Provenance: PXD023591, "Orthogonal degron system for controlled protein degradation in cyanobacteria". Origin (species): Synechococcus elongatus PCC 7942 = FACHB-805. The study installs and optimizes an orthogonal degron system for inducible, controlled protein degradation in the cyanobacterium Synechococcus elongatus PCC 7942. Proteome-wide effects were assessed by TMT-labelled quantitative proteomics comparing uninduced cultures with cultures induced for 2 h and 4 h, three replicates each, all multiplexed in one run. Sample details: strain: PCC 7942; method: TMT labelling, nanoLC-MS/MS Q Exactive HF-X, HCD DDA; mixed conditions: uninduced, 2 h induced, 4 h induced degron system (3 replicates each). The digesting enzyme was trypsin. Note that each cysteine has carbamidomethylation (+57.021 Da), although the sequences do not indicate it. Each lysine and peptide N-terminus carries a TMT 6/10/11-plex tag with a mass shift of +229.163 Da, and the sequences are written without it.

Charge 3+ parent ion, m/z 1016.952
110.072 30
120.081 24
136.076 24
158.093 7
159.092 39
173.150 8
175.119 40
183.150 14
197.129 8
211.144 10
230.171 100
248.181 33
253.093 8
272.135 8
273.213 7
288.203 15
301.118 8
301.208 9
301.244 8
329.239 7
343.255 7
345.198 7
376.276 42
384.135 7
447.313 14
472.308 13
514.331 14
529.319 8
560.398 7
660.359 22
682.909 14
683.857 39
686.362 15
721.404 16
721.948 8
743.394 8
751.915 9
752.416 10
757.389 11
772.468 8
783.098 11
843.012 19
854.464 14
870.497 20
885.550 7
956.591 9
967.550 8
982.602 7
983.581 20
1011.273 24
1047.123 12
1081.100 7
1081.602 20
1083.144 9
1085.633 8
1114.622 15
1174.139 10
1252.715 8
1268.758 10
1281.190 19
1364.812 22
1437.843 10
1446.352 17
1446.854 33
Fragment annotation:
175.119,y1+
772.468,y7+
885.550,y8+
956.591,y9+
1085.633,y10+
721.948,y11++
843.012,y13++
301.208,b1+
514.331,b3+
1364.812,b11+
682.909,b11++
982.602,b14++
1047.123,b15++
158.093,y1-NH3+
272.135,y2-NH3+
273.213,a1+
1011.273,p-NH3+++
230.171,whole tag
Sequence: AGRPLVIIAEDIEKEALATLVVNR - 90%
Modified residues: only the fixed ones
Molecular formula: C131[13C]8H240N34[15N]2O39
Calculated mass: 3047.8113 Da
Explained intensity: 32%
Bonds covered: 9 of 23
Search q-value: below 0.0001
Probably mixed in: ELGMPIIMHDFLTAGFTANTTLAK, 3+, precursor 1017.56. Ions: y1+ 376.276, y2+ 447.313, b3+ 529.319, y3+ 560.398, b4+ 660.359, b6+ 870.497, b7+ 983.581, b8+ 1114.622, y10+ 1252.715